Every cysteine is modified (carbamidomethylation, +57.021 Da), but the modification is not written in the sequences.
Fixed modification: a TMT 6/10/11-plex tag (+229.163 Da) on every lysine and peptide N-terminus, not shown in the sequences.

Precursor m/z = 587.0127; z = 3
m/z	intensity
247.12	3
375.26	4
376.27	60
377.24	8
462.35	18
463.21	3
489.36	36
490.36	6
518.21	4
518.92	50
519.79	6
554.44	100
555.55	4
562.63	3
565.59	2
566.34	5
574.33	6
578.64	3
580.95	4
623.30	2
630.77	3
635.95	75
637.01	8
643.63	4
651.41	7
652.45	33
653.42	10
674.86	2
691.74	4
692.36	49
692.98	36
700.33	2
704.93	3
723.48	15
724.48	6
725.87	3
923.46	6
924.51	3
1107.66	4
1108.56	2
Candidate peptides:
  ATMYNLLAYIK [99%]
Elemental formula: C77[13C]8H137N15[15N]2O20S | Mass error: +0.4 ppm | Intensity explained: 80% | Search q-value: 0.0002 | Protein's organism: Homo sapiens | Neutral mass: 1758.016 Da | Residues whose order the peaks leave open: A1-L6
Interpreted peaks: {"y(1) +K": 376.27, "y(2) +I": 489.36, "y(3) +Y": 652.45, "y(4) +A": 723.48, "b(6)": 923.46, "b(6)(2+)": 462.35, "b(7)(2+) +L": 518.92, "b(8) +A": 1107.66, "b(8)(2+)": 554.44, "b(9)(2+) +Y": 635.95, "b(10)(2+) +I": 692.36, "y(1) 13C": 377.24, "y(2) 13C": 490.36, "y(3) 13C": 653.42, "y(4) 13C": 724.48, "b(6) 13C": 924.51, "b(8) 13C": 1108.56}

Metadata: The biological source of the sample is Homo sapiens. Enzyme: trypsin. The fragmentation method was CID, and the measurements were made on Orbitrap Fusion. Low-resolution MS/MS; allow 0.5 m/z on fragment masses.